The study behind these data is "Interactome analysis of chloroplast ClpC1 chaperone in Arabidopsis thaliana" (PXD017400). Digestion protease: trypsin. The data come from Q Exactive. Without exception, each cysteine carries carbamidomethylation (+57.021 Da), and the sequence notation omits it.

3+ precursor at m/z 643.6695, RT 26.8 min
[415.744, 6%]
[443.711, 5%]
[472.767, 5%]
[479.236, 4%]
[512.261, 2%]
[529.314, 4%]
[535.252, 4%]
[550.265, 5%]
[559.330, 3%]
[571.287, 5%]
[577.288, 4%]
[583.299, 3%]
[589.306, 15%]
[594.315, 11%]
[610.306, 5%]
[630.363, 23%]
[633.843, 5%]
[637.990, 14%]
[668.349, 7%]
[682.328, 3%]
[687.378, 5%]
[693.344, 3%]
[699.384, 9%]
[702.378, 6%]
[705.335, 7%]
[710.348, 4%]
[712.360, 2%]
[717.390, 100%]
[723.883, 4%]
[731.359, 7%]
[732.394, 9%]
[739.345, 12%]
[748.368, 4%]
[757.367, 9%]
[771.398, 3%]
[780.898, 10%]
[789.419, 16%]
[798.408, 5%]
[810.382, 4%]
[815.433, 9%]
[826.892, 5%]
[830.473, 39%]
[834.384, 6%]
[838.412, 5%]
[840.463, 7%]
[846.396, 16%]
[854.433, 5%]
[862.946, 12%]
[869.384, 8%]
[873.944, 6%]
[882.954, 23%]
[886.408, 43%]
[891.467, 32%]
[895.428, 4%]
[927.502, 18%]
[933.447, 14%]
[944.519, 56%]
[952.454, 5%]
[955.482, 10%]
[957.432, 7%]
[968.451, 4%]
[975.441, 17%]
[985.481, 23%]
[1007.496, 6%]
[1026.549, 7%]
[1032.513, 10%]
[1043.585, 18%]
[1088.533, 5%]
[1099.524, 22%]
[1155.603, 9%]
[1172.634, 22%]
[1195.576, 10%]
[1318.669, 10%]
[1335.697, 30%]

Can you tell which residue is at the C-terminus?
It is lysine (K).

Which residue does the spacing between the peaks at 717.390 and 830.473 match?
Difference 113.083, in line with leucine or isoleucine (L/I) (residue mass 113.084).

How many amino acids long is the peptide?
It has 16 residues.

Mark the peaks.
529.31 [y4], 630.36 [y5 +T], 717.39 [y6 +S], 830.47 [y7 +L], 415.74 [y7++], 944.52 [y8 +N], 472.77 [y8++], 1043.59 [y9 +V], 1172.63 [y10 +E], 1335.70 [y11 +Y], 668.35 [y11++], 732.39 [y12++ +K], 789.42 [y13++ +N], 862.95 [y14++ +F], 891.47 [y15++ +G], 594.32 [b5], 757.37 [b6 +Y], 886.41 [b7 +E], 443.71 [b7++], 985.48 [b8 +V], 1099.52 [b9 +N], 550.27 [b9++], 699.38 [y6-H2O], 927.50 [y8-NH3], 1026.55 [y9-NH3], 1155.60 [y10-NH3], 1318.67 [y11-NH3], 723.88 [y12-NH3++], 780.90 [y13-NH3++], 854.43 [y14-NH3++], 577.29 [b5-NH3], 739.35 [b6-H2O], 869.38 [b7-NH3], 968.45 [b8-NH3], 1195.58 [b10-NH3], 882.95 [b15-H2O++], 637.99 [p-NH3+++], 535.25 [internal-NKYE]

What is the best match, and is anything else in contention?
  FGFNKYEVNLSTRPEK (prob. 99%)